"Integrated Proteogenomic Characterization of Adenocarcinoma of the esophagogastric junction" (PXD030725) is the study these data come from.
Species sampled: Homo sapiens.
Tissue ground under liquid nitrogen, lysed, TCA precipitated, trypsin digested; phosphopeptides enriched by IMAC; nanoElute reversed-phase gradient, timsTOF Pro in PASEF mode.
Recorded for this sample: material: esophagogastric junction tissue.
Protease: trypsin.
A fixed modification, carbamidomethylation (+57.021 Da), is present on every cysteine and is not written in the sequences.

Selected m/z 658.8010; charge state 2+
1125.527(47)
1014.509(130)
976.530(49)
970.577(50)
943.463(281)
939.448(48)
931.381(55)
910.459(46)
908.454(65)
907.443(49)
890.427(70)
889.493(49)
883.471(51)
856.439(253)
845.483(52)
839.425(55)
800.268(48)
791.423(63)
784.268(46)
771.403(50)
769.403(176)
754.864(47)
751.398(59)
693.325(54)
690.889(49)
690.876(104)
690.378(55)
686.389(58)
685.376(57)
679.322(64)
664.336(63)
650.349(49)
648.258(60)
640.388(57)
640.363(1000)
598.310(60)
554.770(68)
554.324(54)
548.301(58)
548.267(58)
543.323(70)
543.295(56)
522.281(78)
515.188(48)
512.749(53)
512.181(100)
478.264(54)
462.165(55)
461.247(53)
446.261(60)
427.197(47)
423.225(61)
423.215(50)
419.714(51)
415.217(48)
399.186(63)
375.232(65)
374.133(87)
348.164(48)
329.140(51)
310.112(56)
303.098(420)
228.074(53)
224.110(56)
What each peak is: 303.098 [b2] | 374.133 [b3] | 419.714 [y8-18(2+)] | 423.225 [internal-PPLD] | 446.261 [y4] | 543.323 [y5] | 640.363 [y6] | 751.398 [y7-18] | 769.403 [y7] | 839.425 [y8-17] | 856.439 [y8] | 943.463 [y9] | 1014.509 [y10] | 1125.527 [y11-18]
Putative IDs: {"[Acetyl]-MEASSEPPLDAK": 0.99}
Bonds covered: 7 of 11 | Residues whose order the peaks leave open: M1-E2, L9-K12